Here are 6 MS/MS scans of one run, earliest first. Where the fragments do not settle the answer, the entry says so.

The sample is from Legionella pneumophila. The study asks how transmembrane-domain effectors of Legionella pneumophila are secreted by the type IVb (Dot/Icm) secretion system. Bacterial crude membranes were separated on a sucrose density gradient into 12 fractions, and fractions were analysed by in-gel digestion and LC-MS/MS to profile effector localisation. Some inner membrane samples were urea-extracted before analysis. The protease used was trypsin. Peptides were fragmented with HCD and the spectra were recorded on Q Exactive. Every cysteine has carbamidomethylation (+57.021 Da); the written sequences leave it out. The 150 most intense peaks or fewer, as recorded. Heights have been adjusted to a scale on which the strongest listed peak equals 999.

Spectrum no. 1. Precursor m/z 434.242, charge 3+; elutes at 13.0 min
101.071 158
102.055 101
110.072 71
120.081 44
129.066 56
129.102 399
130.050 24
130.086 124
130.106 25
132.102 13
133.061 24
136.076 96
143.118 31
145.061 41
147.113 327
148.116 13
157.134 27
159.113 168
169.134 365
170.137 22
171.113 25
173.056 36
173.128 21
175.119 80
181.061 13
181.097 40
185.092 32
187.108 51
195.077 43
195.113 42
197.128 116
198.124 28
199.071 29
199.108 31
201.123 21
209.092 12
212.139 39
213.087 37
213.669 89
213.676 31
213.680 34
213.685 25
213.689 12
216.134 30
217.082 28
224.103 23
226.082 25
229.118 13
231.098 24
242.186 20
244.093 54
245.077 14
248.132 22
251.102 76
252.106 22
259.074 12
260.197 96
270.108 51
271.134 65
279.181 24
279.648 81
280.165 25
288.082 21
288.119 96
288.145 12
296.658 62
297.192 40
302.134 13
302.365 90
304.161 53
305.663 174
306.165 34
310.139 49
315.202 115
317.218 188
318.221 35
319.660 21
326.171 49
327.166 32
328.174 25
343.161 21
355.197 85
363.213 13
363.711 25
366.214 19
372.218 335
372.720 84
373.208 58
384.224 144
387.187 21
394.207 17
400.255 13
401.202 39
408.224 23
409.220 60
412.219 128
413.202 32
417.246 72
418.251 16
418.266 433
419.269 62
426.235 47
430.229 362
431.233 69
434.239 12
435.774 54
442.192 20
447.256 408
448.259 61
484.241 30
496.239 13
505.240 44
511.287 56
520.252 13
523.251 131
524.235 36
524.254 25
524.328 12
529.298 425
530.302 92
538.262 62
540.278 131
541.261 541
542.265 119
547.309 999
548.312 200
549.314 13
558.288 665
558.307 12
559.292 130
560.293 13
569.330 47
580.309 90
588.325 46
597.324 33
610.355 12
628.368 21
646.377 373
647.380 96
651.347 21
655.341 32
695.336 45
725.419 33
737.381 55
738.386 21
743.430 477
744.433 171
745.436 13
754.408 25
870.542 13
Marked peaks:
101.071: imm. Q
129.102: y1-H2O
130.086: y1-NH3
130.106: y1-H2O M+1
143.118: GL-CO internal
147.113: y1
148.116: y1 M+1
159.113: y3 2+
169.134: PV-CO internal
170.137: PV-CO internal M+1
171.113: GL internal
187.108: SV internal
197.128: PV internal
198.124: b2-H2O
199.108: b2-NH3
201.123: y4-NH3 2+
213.087: Q[Deamidated]T-H2O internal
216.134: b2
229.118: VQ[Deamidated] internal
231.098: Q[Deamidated]T internal
242.186: y2-H2O
244.093: DQ internal
260.197: y2
270.108: Q[Deamidated]TG-H2O internal
271.134: b5-NH3 2+
279.648: b5 2+
288.119: Q[Deamidated]TG internal
297.192: b3-H2O
302.134: SVD internal
315.202: b3
317.218: y3
318.221: y3 M+1
319.660: b6-NH3 2+
326.171: PVQ[Deamidated] internal
328.174: b6 2+
343.161: VDQ internal
363.213: y7-H2O 2+
372.218: y7 2+
372.720: y7 2+ M+1
387.187: VQ[Deamidated]TG internal
400.255: y4-H2O
401.202: Q[Deamidated]TGL internal
412.219: b4-H2O
413.202: b4-NH3
418.266: y4
419.269: y4 M+1
430.229: b4
431.233: b4 M+1
434.239: parent 3+
484.241: b9-NH3 2+
529.298: y5-H2O
530.302: y5-H2O M+1
540.278: b5-H2O
541.261: b5-NH3
542.265: b5-NH3 M+1
547.309: y5
548.312: y5 M+1
549.314: y5 M+2
558.288: b5
559.292: b5 M+1
560.293: b5 M+2
597.324: PVQ[Deamidated]TGL internal
628.368: y6-H2O
646.377: y6
647.380: y6 M+1
655.341: b6
725.419: y7-H2O
737.381: b7-NH3
738.386: b7-NH3 M+1
743.430: y7
744.433: y7 M+1
745.436: y7 M+2
754.408: b7
Match: KSVDQPVQ[Deamidated]TGLK, 0.99

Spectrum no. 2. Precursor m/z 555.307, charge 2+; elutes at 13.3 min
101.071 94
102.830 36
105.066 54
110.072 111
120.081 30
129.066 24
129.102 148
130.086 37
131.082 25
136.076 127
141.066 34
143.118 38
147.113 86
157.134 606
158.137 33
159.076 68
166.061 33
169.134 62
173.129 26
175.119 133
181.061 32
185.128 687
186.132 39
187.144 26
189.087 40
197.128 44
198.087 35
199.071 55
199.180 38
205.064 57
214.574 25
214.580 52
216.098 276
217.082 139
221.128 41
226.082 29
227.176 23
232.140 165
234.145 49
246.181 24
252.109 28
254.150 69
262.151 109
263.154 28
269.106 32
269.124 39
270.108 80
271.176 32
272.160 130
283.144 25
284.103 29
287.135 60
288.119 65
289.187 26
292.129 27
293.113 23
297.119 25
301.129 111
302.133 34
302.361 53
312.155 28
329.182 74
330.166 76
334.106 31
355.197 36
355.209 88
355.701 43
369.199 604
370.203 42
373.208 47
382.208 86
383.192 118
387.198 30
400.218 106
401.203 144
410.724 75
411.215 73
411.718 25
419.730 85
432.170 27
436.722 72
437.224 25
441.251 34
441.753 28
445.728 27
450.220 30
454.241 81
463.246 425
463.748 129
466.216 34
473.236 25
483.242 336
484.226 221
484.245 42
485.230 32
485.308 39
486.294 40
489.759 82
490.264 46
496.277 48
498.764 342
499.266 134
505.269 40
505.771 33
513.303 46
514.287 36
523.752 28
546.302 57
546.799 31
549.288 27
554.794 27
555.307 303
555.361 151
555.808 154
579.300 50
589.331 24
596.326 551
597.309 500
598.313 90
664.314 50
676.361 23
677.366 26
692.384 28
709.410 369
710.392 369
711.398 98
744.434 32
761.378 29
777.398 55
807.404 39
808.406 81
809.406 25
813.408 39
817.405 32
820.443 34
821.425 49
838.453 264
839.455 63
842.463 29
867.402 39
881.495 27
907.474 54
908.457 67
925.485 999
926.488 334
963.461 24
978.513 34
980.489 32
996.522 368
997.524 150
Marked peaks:
110.072: imm. H
131.082: AS-CO internal
141.066: AS-H2O internal
157.134: a2
158.137: a2 M+1
159.076: AS internal
175.119: y1
185.128: b2
186.132: b2 M+1
189.087: SQ[Deamidated]-CO internal
199.071: SQ[Deamidated]-H2O internal
199.180: II-CO internal
217.082: SQ[Deamidated] internal
227.176: II internal
232.140: y2
252.109: NH internal
254.150: b3-H2O
270.108: ASQ[Deamidated]-H2O internal
272.160: b3
288.119: ASQ[Deamidated] internal
312.155: SQ[Deamidated]I-H2O internal
330.166: SQ[Deamidated]I internal
355.209: y6 2+
369.199: y3
370.203: y3 M+1
373.208: a4
383.192: b4-H2O
401.203: b4
411.215: y7-NH3 2+
411.718: y7-NH3 2+ M+1
419.730: y7 2+
454.241: y8-H2O 2+
463.246: y8 2+
463.748: y8 2+ M+1
466.216: y4-NH3
483.242: y4
484.245: y4 M+1
486.294: a5
489.759: y9-H2O 2+
490.264: y9-H2O 2+ M+1
496.277: b5-H2O
498.764: y9 2+
499.266: y9 2+ M+1
514.287: b5
546.302: parent-H2O 2+
546.799: parent-H2O 2+ M+1
555.307: parent 2+
555.808: parent 2+ M+1
579.300: y5-NH3
596.326: y5
692.384: y6-NH3
709.410: y6
821.425: y7-NH3
838.453: y7
839.455: y7 M+1
907.474: y8-H2O
908.457: y8-NH3
925.485: y8
926.488: y8 M+1
978.513: y9-H2O
996.522: y9
997.524: y9 M+1
Match: IASQ[Deamidated]IINHGR, 0.50; else IASQIIN[Deamidated]HGR, 0.45

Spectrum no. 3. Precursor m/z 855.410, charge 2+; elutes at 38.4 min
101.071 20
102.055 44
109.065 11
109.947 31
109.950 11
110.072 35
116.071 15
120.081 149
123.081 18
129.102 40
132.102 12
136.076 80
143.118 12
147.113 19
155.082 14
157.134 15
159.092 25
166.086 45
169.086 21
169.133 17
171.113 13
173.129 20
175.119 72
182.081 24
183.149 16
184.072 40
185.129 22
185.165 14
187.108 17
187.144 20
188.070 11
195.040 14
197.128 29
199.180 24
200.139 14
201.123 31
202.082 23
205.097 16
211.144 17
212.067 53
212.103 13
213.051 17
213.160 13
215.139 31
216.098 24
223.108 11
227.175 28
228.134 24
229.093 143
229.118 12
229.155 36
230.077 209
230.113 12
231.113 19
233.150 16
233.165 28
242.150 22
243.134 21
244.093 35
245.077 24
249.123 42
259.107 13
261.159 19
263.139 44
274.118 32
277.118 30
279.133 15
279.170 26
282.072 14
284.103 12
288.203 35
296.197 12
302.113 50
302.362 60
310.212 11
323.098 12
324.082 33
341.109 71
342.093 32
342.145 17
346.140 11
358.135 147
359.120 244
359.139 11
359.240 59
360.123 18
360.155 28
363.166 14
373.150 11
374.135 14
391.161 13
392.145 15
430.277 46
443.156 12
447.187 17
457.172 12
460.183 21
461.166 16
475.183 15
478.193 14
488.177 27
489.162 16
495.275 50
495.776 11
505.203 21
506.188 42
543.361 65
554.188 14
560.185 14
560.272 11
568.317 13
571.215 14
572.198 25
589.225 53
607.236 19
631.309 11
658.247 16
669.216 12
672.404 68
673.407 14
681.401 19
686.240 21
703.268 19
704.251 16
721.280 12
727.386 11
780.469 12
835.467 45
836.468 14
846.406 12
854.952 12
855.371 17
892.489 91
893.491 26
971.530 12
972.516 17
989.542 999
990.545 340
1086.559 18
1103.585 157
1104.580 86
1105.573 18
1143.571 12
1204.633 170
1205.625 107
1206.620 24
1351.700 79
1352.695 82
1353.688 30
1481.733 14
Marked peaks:
102.055: imm. E
120.081: imm. F
136.076: imm. Y
155.082: PG internal
157.134: LA-CO internal
175.119: y1
185.129: LA internal
202.082: a2
212.067: b2-H2O
212.103: NP internal
213.051: b2-NH3
215.139: EL-CO internal
216.098: TN internal
230.077: b2
231.113: FT-H2O internal
243.134: EL internal
245.077: N[Deamidated]E internal
249.123: FT internal
259.107: EF-H2O internal
277.118: EF internal
288.203: y2
341.109: b3-H2O
342.093: b3-NH3
359.120: b3
359.240: y3
360.123: b3 M+1
363.166: FTN internal
374.135: N[Deamidated]EF-H2O internal
392.145: N[Deamidated]EF internal
430.277: y4
447.187: PGYE internal
478.193: a4
488.177: b4-H2O
489.162: b4-NH3
495.275: y9 2+
495.776: y9 2+ M+1
506.188: b4
543.361: y5
560.272: PGYEL internal
589.225: b5-H2O
607.236: b5
631.309: PGYELA internal
672.404: y6
673.407: y6 M+1
703.268: b6-H2O
704.251: b6-NH3
721.280: b6
835.467: y7
836.468: y7 M+1
846.406: parent-H2O 2+
892.489: y8
893.491: y8 M+1
971.530: y9-H2O
972.516: y9-NH3
989.542: y9
990.545: y9 M+1
1086.559: y10-NH3
1103.585: y10
1104.580: y10 M+1
1204.633: y11
1351.700: y12
1352.695: y12 M+1
1353.688: y12 M+2
Match: NN[Deamidated]EFTNPGYELAALR, 0.70; else N[Deamidated]NEFTNPGYELAALR, 0.25

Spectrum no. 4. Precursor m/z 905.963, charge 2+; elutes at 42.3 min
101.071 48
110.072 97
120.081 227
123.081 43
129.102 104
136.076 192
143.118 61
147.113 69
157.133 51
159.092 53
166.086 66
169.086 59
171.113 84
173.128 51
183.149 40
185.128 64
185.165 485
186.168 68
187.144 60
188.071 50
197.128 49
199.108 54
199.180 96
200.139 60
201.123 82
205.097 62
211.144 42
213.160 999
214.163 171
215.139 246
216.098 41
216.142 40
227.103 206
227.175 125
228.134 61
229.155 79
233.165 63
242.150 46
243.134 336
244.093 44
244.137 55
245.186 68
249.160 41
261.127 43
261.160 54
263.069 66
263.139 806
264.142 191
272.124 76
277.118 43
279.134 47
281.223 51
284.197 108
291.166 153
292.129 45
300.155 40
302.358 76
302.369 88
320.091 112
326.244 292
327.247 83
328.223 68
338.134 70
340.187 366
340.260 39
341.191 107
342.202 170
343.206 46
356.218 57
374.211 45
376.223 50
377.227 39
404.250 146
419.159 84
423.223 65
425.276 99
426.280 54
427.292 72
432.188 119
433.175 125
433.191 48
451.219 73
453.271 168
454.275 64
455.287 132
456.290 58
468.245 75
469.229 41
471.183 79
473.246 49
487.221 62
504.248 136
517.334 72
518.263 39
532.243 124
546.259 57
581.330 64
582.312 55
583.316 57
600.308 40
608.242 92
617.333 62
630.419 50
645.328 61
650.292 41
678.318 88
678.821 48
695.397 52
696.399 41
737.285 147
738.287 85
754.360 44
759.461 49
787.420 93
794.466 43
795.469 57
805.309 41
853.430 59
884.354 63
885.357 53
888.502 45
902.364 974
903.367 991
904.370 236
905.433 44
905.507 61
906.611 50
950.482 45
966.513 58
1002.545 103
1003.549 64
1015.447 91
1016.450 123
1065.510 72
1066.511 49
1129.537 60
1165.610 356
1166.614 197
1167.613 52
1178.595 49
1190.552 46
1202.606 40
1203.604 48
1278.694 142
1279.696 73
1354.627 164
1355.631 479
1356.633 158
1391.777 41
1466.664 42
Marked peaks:
129.102: a2
136.076: imm. Y
147.113: y1
272.124: b3
291.166: y3
404.250: y4
419.159: b4
468.245: b5-CH4SO
504.248: a5
517.334: y5
532.243: b5
581.330: b6-CH4SO
617.333: a6
630.419: y6
645.328: b6
759.461: y7
888.502: y8
1002.545: y9
1003.549: y9 M+1
1165.610: y10
1166.614: y10 M+1
1167.613: y10 M+2
1278.694: y11
1279.696: y11 M+1
1391.777: y12
Match: VGDM[Oxidation]LIYNEELLLGSK picked at isotope +1, 0.90

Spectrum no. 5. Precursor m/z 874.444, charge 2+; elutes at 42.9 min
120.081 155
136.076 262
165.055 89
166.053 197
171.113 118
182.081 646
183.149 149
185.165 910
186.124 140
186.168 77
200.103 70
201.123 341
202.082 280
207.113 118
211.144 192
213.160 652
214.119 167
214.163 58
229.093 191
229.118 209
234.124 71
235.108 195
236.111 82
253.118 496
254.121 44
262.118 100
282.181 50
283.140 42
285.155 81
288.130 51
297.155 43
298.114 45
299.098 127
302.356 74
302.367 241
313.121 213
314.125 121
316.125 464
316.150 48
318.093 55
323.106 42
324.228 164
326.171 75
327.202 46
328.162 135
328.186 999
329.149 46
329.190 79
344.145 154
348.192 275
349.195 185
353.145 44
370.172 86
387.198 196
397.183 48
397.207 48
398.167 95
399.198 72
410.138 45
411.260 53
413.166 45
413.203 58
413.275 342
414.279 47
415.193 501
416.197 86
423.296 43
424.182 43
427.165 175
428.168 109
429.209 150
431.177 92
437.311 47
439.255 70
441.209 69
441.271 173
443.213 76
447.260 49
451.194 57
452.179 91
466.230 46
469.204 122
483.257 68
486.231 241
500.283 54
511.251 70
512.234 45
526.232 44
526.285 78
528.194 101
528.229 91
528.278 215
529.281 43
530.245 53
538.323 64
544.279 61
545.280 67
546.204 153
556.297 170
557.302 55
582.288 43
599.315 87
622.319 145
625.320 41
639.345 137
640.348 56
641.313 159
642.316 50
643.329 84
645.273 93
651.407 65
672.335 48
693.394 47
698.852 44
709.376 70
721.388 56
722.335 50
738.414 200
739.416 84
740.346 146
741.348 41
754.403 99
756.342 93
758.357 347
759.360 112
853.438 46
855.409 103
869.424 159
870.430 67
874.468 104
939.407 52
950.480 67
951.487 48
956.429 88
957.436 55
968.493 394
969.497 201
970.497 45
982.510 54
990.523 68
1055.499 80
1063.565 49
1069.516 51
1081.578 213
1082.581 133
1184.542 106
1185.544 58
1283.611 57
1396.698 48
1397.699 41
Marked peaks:
136.076: imm. Y
182.081: y1
185.165: a2
186.168: a2 M+1
213.160: b2
214.163: b2 M+1
235.108: y2-H2O
253.118: y2
254.121: y2 M+1
285.155: NVA internal
298.114: SNN-H2O internal
316.125: SNN internal
316.150: IDS internal
318.093: DSD internal
324.228: PII internal
326.171: DPI internal
328.162: NNV internal
328.186: b3
329.190: b3 M+1
344.145: DID internal
399.198: NNVA internal
411.260: PIIS internal
413.203: SDPI internal
413.275: a4
414.279: a4 M+1
415.193: SNNV internal
416.197: SNNV internal M+1
429.209: ISNN internal
431.177: DIDS internal
439.255: DPII internal
441.271: b4
443.213: VDID internal
466.230: y4
556.297: b5
557.302: b5 M+1
625.320: b6-H2O
639.345: PIISNN internal
640.348: PIISNN internal M+1
643.329: b6
740.346: b7-H2O
741.348: b7-H2O M+1
758.357: b7
759.360: b7 M+1
855.409: b8
950.480: b9-H2O
951.487: b9-H2O M+1
968.493: b9
969.497: b9 M+1
970.497: b9 M+2
990.523: y9
1063.565: b10-H2O
1081.578: b10
1082.581: b10 M+1
1396.698: b13
1397.699: b13 M+1
Match: LVDIDSDPIISNNVAY, 0.99

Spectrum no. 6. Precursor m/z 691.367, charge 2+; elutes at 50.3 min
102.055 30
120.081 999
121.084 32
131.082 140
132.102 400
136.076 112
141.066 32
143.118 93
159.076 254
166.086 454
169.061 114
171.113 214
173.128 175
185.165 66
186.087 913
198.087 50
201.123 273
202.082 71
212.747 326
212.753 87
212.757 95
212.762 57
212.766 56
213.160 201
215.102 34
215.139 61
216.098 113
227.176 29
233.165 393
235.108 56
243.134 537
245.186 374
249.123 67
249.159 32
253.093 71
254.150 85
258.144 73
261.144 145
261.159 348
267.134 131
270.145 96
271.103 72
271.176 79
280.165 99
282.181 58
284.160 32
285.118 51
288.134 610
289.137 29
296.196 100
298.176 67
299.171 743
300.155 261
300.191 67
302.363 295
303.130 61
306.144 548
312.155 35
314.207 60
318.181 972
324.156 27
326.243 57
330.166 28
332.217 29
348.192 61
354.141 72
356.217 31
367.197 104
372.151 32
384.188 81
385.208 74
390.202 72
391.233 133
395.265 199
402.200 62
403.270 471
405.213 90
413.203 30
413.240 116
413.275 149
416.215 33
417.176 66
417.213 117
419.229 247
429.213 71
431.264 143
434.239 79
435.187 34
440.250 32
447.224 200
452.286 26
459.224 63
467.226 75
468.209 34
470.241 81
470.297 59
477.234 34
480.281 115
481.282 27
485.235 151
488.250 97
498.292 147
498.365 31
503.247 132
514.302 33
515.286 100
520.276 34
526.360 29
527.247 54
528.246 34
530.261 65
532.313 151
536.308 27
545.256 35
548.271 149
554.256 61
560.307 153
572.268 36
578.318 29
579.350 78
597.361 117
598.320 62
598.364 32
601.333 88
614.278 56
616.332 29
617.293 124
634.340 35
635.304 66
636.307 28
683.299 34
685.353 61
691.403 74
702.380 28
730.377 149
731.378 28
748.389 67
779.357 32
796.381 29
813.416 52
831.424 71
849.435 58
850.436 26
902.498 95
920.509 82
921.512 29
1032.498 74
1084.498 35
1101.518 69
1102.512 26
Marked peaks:
102.055: imm. E
120.081: imm. F
121.084: imm. F M+1
131.082: a2
132.102: y1
141.066: b2-H2O
159.076: b2
227.176: y2-H2O
245.186: y2
285.118: TNS-H2O internal
288.134: b3-H2O
289.137: b3-H2O M+1
303.130: TNS internal
306.144: b3
312.155: IES-H2O internal
314.207: y3-H2O
330.166: IES internal
332.217: y3
348.192: SFI internal
390.202: FIE internal
391.233: a4
402.200: NSSL internal
416.215: SLTN internal
419.229: b4
477.234: SFIE internal
515.286: y5-H2O
520.276: a5
530.261: b5-H2O
548.271: b5
616.332: y6-H2O
617.293: b6-H2O
634.340: y6
635.304: b6
636.307: b6 M+1
730.377: b7-H2O
731.378: b7-H2O M+1
748.389: b7
831.424: b8-H2O
849.435: b8
850.436: b8 M+1
1032.498: b10-H2O
Match: ASFIESLTNSSLL, 0.99